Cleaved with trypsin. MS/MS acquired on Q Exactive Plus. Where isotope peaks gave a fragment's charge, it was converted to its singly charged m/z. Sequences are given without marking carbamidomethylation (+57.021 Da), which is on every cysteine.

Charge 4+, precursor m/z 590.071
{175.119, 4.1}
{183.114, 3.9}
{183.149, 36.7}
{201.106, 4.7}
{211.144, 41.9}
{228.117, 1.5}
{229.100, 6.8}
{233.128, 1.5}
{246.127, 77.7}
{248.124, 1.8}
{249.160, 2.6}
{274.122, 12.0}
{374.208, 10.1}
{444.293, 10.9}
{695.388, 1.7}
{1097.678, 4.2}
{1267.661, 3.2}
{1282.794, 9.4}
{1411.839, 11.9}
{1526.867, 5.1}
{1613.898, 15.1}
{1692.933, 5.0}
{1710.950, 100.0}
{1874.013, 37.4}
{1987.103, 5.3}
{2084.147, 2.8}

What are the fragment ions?
  175.119 y1 +R
  444.293 y4 +GLV
  1097.678 y10
  1282.794 y12 +GK
  1411.839 y13 +E
  1526.867 y14 +D
  1613.898 y15 +S
  1710.950 y16 +P
  1874.013 y17 +Y
  1987.103 y18 +L
  2084.147 y19 +P
  695.388 y19+++
  274.122 b2 +CL
  1692.933 y16-H2O
  246.127 a2
  183.149 int. LP-CO
  211.144 int. LP
  374.208 int. PLY

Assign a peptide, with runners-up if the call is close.
CLPLYPSDEGKGIIRVDGLVR, firm